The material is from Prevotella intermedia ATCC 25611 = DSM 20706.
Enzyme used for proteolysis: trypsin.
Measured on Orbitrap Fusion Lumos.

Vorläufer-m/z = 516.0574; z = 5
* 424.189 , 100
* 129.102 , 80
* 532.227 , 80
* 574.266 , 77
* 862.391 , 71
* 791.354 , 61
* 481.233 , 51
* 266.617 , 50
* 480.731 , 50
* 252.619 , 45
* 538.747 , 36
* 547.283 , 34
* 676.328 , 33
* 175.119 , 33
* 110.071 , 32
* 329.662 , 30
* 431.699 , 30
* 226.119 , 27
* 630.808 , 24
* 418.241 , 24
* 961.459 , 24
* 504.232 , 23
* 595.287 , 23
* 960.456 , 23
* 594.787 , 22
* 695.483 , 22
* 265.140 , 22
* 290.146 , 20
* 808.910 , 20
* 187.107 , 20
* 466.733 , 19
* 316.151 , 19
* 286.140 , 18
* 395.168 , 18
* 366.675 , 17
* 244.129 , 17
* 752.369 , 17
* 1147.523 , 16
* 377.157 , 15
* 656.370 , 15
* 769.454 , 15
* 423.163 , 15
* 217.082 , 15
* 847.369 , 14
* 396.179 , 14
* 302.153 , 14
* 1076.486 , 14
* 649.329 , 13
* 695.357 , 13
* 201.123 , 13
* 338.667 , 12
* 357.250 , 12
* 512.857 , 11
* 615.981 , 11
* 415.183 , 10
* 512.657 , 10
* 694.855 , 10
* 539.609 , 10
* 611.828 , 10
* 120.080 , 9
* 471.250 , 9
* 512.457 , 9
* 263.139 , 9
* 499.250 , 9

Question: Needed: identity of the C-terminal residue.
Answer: Arginine (R)

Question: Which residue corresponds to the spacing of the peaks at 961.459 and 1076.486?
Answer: For a gap of 115.027, the match is aspartate (D), with residue mass 115.027.

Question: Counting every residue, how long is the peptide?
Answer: 22 residues in total.

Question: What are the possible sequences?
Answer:
* HEQHVTDLIN[Deamidated]KLADVADEEKDR [99%]

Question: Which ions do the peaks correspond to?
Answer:
110.071 → immonium H
175.119 → y1
201.123 → VT internal
217.082 → TD internal
244.129 → N[Deamidated]K internal
265.140 → y4-H2O²⁺
266.617 → b4²⁺
286.140 → ADV internal
290.146 → y2
316.151 → b5²⁺
329.662 → y5-H2O²⁺
338.667 → y5²⁺
366.675 → b6²⁺
377.157 → b3-H2O
395.168 → b3
396.179 → y6²⁺
415.183 → b7-H2O²⁺
418.241 → y3
424.189 → b7²⁺
431.699 → y7²⁺
480.731 → b8²⁺
481.233 → y8²⁺
504.232 → a4
512.457 → precursor-H2O⁵⁺
512.657 → precursor-NH3⁵⁺
512.857 → precursor-NH3⁵⁺ M+1
532.227 → b4
538.747 → y9²⁺
539.609 → y14³⁺
547.283 → y4
574.266 → y10²⁺
594.787 → b10²⁺
595.287 → b10²⁺ M+1
630.808 → y11²⁺
649.329 → y17³⁺
676.328 → y5
694.855 → y12²⁺
695.357 → y12²⁺ M+1
752.369 → y13²⁺
791.354 → y6
808.910 → y14²⁺
847.369 → b7
862.391 → y7
960.456 → b8
961.459 → y8
1076.486 → y9
1147.523 → y10

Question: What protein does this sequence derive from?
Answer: Ferritin (CTI18_11170, A0A246ESF1), residues 94 to 115; the same sequence is also encoded elsewhere (other genes: 5).

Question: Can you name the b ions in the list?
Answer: b3, b4, b5, b6, b7, b8 and b10.

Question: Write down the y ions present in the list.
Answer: y1, y2, y3, y4, y5, y6, y7, y8, y9, y10, y11, y12, y13, y14 and y17.

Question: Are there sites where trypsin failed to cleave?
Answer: The count is 2, after K11 and K20.